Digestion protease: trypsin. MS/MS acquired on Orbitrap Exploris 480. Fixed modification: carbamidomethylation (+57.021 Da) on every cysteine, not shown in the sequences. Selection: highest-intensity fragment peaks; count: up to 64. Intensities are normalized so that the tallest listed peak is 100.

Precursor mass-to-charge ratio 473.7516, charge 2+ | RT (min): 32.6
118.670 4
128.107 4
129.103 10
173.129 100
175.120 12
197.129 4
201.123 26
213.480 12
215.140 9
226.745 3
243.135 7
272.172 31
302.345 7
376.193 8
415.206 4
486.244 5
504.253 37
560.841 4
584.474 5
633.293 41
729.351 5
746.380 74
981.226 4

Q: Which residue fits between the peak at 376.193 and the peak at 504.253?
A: Delta = 128.060; match: glutamine (Q) (residue mass 128.059).

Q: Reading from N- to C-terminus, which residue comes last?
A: Arginine, R.

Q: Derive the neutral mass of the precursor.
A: Computed: 945.489 Da. Method: (m/z − 1.00728) × 2.

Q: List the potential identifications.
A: SIIEQSNR (confidence 0.99)

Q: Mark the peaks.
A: 173.129 (a2), 175.120 (y1), 201.123 (b2), 215.140 (int(IE-CO)), 243.135 (int(IE)), 376.193 (y3), 486.244 (y4-H2O), 504.253 (y4), 633.293 (y5), 729.351 (y6-NH3), 746.380 (y6)

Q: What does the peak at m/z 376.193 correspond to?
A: The signal at m/z 376.193 corresponds to y3, namely the last 3 residues (SNR), charge 1+.

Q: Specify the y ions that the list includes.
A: y1, y3, y4, y5 and y6.

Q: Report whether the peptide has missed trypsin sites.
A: None present.

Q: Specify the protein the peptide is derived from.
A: Sorting nexin MVP1 (MVP1, P40959), residues 445 to 452.